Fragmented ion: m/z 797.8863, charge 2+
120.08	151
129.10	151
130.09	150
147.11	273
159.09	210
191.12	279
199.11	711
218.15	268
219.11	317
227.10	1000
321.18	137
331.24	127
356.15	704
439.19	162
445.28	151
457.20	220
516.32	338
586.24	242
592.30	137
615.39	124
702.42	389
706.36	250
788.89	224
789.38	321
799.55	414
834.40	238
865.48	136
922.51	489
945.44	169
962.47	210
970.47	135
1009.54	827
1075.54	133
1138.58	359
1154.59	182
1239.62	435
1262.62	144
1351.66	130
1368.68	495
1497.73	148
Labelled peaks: 147.11 [y1 +K] | 218.15 [y2 +A] | 331.24 [y3 +L] | 445.28 [y4 +N] | 516.32 [y5 +A] | 615.39 [y6 +V] | 702.42 [y7 +S] | 865.48 [y8 +Y] | 922.51 [y9 +G] | 1009.54 [y10 +S] | 1138.58 [y11 +E] | 1239.62 [y12 +T] | 1368.68 [y13 +E] | 1497.73 [y14 +E] | 227.10 [b2 +PE] | 356.15 [b3 +E] | 457.20 [b4 +T] | 586.24 [b5 +E] | 129.10 [y1-H2O] | 130.09 [y1-NH3] | 1351.66 [y13-NH3] | 439.19 [b4-H2O] | 199.11 [a2] | 788.89 [precursor-H2O²⁺] | 789.38 [precursor-NH3²⁺]
Rank 1: PEETESGYSVANLAK [almost certain]
Modified residues: none; Chemical formula: C68H107N17O27; Theoretical neutral mass: 1593.7522 Da; Intensity explained: 73%; Protein: Protocadherin beta-5 (PCDHB5, Q9Y5E4); Precursor neutral mass: 1593.758 Da

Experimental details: The sample comes from Homo sapiens. Fragmentation used: HCD.